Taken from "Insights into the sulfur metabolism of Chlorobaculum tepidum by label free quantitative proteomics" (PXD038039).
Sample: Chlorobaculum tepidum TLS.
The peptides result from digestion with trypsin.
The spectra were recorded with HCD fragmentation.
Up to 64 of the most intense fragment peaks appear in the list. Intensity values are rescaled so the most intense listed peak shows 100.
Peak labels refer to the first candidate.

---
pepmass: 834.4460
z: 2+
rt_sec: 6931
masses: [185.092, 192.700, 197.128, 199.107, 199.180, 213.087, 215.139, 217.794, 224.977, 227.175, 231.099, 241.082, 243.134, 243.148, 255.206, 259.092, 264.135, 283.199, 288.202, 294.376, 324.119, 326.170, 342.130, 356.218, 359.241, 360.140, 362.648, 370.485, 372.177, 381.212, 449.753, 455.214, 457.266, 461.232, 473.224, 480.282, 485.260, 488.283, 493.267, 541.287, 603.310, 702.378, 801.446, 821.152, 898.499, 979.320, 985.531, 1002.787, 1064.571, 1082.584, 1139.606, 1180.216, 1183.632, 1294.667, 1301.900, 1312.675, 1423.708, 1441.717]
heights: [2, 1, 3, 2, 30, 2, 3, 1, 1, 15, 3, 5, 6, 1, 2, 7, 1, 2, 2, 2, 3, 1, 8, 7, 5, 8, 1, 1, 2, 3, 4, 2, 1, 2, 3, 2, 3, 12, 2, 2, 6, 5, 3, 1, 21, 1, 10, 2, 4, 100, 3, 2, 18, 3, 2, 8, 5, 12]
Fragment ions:
* 185.092 = int. PS
* 197.128 = int. PV
* 199.107 = int. TP
* 199.180 = a2
* 213.087 = int. ET-H2O
* 215.139 = int. IE-CO
* 227.175 = b2
* 231.099 = int. ET
* 241.082 = int. EE-H2O
* 243.134 = int. IE
* 259.092 = int. EE
* 288.202 = y2
* 342.130 = int. EET-H2O
* 356.218 = b3
* 359.241 = y3
* 360.140 = int. EET
* 372.177 = int. IEE
* 381.212 = int. PSPV
* 449.753 = y8^2+
* 457.266 = a4
* 473.224 = int. IEET
* 480.282 = int. PSPVV
* 485.260 = b4
* 488.283 = y4
* 493.267 = y9^2+
* 603.310 = y5
* 702.378 = y6
* 801.446 = y7
* 898.499 = y8
* 985.531 = y9
* 1064.571 = y10-H2O
* 1082.584 = y10
* 1183.632 = y11
* 1294.667 = y12-H2O
* 1312.675 = y12
* 1423.708 = y13-H2O
* 1441.717 = y13
Possible sequences:
1. LIEETPSPVVDEALR, probability 0.99
Modifications: none | Elemental formula: C73H122N18O26 | Precursor error: -0.2 ppm | Cleavages seen: 12 of 14 | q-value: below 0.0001 | Observed mass: 1666.877 Da | Order not fixed by the main ion series: L14-R15